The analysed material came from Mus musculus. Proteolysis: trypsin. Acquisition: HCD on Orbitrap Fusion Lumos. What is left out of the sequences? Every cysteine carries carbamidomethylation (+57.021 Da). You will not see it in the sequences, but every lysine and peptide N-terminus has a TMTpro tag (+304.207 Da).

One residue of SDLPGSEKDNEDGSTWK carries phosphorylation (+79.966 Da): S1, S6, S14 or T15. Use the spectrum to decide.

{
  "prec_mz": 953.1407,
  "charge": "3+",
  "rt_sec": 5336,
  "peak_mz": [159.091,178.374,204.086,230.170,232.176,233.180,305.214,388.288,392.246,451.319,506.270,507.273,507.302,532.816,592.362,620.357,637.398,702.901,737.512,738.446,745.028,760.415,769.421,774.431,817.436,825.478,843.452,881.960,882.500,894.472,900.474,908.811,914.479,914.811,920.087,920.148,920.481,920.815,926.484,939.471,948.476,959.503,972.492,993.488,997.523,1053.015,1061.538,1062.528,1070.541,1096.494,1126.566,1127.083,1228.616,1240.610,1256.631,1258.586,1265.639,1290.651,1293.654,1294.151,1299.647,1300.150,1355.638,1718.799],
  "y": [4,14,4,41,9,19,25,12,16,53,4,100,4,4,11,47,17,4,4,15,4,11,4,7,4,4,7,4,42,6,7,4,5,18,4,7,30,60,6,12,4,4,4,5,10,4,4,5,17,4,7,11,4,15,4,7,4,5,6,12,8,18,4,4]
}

The ions b1 at 392.246, b2 at 507.273 and b3 at 620.357 fit S6 and not S1. The ion evidence from y5 at 882.500, y6 at 997.523 and y8 at 1240.610 matches a modified S6 and not a modification on S14. y3 at 738.446, y5 at 882.500 and y8 at 1240.610 can be matched with the modification on S6, but not with it on T15. S6 bears the modification, and the peptide is SDLPGS(+79.97)EKDNEDGSTWK.

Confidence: 99%
Explained peaks:
159.091  imm(W)
305.214  cleaved tag
392.246  b1
451.319  y1
507.273  b2
592.362  a3
620.357  b3
637.398  y2
702.901  b8-98(2+)
738.446  y3
760.415  b9-98(2+)
774.431  b5
817.436  b10-98(2+)
825.478  y4
843.452  b6-98
881.960  b11-98(2+)
882.500  y5
894.472  y10(2+)
920.481  parent-98(3+)
920.815  parent-98(3+)+i
939.471  b12-98(2+)
972.492  b7-98
997.523  y6
1070.541  y14-98(2+)
1126.566  y7
1127.083  y15-98(2+)
1240.610  y8
1355.638  y9